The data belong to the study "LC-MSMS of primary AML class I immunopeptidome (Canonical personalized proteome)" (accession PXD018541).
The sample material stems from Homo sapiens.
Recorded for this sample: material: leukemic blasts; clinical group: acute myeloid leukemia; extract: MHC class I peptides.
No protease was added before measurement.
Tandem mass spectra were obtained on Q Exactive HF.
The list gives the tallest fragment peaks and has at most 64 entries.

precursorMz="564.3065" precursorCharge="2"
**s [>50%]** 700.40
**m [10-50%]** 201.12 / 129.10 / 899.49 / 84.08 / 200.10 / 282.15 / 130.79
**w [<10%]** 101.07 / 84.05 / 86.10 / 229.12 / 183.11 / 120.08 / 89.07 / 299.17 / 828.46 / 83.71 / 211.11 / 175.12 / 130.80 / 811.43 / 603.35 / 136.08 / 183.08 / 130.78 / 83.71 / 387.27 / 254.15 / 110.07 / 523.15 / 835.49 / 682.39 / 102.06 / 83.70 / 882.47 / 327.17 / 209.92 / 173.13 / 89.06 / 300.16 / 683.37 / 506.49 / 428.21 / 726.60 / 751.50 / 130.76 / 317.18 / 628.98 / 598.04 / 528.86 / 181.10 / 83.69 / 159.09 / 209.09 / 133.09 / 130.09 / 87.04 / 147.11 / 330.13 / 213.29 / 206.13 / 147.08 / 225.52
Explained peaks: 175.12 [y1], 387.27 [y3], 603.35 [y5], 700.40 [y6], 828.46 [y7], 899.49 [y8], 229.12 [b2], 300.16 [b3], 428.21 [b4], 682.39 [y6-H2O], 683.37 [y6-NH3], 811.43 [y7-NH3], 882.47 [y8-NH3], 211.11 [b2-H2O], 282.15 [b3-H2O], 102.06 [a1], 201.12 [a2], 200.10 [internal AQ], 299.17 [internal VAQ], 84.05 [imm(E-H2O)], 86.10 [imm(L/I)], 101.07 [imm(Q)]
Best match: EVAQPSEVLR, probability 0.99
Modified residues: none | Intensity explained: 63% | Bonds covered: 6 of 9 | Protein's organism: Homo sapiens | Residues whose order the peaks leave open: E1-V2, S6-E7, V8-L9